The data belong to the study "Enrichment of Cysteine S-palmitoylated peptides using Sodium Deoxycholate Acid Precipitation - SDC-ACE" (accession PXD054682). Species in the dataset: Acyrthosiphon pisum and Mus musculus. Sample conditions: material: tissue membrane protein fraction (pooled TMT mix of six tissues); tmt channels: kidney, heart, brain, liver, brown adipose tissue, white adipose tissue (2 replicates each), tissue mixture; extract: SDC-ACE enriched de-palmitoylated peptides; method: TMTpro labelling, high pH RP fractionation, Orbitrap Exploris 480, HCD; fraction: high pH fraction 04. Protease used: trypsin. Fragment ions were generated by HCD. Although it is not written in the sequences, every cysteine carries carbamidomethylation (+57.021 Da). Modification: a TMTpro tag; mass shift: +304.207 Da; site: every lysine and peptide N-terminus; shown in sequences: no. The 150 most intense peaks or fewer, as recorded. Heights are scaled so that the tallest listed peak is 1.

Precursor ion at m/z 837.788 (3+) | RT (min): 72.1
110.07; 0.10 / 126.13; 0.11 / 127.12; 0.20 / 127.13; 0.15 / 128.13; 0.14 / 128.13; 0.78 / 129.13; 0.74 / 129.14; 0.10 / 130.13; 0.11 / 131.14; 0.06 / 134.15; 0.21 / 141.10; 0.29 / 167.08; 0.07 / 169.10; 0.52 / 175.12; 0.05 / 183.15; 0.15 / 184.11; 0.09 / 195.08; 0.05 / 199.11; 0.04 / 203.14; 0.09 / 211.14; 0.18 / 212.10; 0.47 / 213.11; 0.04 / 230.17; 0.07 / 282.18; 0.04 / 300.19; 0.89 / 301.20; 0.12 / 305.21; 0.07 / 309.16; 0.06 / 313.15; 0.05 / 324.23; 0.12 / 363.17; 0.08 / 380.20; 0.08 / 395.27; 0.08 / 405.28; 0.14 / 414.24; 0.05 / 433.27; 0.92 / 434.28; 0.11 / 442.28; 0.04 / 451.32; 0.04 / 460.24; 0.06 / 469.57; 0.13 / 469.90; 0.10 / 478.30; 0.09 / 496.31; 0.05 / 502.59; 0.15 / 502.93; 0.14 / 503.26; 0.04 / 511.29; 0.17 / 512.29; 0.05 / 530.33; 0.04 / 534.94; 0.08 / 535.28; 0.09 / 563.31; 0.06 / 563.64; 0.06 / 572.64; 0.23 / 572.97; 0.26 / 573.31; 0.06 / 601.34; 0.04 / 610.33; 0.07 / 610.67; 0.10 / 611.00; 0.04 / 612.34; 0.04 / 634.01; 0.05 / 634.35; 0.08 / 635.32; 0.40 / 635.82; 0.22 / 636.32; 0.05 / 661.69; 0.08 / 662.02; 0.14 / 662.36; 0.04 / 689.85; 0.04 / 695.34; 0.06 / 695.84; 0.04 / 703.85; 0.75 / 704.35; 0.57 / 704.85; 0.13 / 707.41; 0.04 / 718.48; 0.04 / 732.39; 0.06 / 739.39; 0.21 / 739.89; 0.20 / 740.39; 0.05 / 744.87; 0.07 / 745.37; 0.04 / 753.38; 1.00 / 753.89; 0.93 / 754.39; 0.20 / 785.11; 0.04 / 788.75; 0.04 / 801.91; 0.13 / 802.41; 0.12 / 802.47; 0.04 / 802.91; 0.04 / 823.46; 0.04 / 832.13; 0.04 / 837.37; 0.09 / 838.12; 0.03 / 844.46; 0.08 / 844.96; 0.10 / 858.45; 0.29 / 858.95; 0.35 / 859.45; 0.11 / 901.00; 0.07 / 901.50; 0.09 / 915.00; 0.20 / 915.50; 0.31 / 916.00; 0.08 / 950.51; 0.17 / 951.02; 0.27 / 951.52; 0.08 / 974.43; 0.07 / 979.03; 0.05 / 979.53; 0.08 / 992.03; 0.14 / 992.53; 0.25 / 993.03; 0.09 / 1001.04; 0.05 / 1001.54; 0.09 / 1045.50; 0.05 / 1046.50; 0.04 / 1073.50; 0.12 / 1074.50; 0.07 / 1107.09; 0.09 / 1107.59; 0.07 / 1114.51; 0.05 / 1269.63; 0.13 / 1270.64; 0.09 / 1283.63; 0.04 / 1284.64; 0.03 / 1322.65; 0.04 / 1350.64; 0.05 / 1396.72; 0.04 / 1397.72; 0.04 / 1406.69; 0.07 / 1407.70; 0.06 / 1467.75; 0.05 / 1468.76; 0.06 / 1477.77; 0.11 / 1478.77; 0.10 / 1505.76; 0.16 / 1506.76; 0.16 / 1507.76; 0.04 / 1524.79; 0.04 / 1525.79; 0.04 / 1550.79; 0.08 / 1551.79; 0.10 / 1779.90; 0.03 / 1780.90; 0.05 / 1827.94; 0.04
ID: QPPPNRCDHVPLLATPNPAL
Est. probability: 0.99
Calculated mass: 2510.3389 Da | Cleavages seen: 13 of 19 | From protein: Solute carrier family 22 member 17 (Slc22a17, Q9D9E0) | Measured neutral mass: 2510.342 Da
Peak assignments:
- 110.07: imm H
- 126.13: tag reporter
- 127.12: tag reporter
- 127.13: tag reporter
- 128.13: tag reporter
- 128.13: tag reporter
- 129.13: tag reporter
- 129.14: tag reporter
- 130.13: tag reporter
- 131.14: tag reporter
- 134.15: tag reporter
- 141.10: internal PA-CO
- 169.10: internal PA
- 183.15: internal PL-CO
- 184.11: internal PN-CO
- 199.11: internal TP
- 203.14: y2
- 211.14: internal PL
- 212.10: internal PN
- 213.11: internal PN 13C
- 282.18: y3-H2O
- 300.19: y3
- 301.20: y3 13C
- 305.21: tag ion
- 309.16: internal PPN
- 313.15: internal TPN
- 324.23: internal PLL
- 380.20: internal PNPA
- 395.27: internal PLLA
- 405.28: a1
- 414.24: y4
- 433.27: b1
- 434.28: b1 13C
- 496.31: internal PLLAT
- 511.29: y5
- 512.29: y5 13C
- 530.33: b2
- 612.34: y6
- 635.32: b8(2+)
- 635.82: b8(2+) 13C
- 636.32: b8(2+) 13C2
- 695.34: b9-NH3(2+)
- 695.84: b9-NH3(2+) 13C
- 703.85: b9(2+)
- 704.35: b9(2+) 13C
- 704.85: b9(2+) 13C2
- 707.41: b4-NH3
- 744.87: b10-NH3(2+)
- 745.37: b10-NH3(2+) 13C
- 753.38: b10(2+)
- 753.89: b10(2+) 13C
- 754.39: b10(2+) 13C2
- 801.91: b11(2+)
- 802.41: b11(2+) 13C
- 802.91: b11(2+) 13C2
- 858.45: b12(2+)
- 858.95: b12(2+) 13C
- 859.45: b12(2+) 13C2
- 915.00: b13(2+)
- 915.50: b13(2+) 13C
- 916.00: b13(2+) 13C2
- 950.51: b14(2+)
- 951.02: b14(2+) 13C
- 951.52: b14(2+) 13C2
- 992.03: b15-H2O(2+)
- 992.53: b15-H2O(2+) 13C
- 993.03: b15-H2O(2+) 13C2
- 1001.04: b15(2+)
- 1001.54: b15(2+) 13C
- 1269.63: b8
- 1270.64: b8 13C
- 1406.69: b9
- 1407.70: b9 13C
- 1477.77: a10
- 1478.77: a10 13C
- 1505.76: b10
- 1506.76: b10 13C
- 1507.76: b10 13C2